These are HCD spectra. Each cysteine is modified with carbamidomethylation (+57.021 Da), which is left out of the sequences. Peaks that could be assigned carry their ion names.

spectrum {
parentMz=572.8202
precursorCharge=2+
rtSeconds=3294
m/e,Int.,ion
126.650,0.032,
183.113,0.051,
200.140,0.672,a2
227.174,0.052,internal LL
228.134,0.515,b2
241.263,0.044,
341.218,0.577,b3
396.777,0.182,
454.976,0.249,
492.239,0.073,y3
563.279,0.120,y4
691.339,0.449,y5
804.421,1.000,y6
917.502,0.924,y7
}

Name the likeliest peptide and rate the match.
1) NLLLQAWMR (prob. 0.99)

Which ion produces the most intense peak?
The peak at m/z 804.421 comes from y6, that is, the last 6 residues (LQAWMR), charge 1+.

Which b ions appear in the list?
b2 and b3.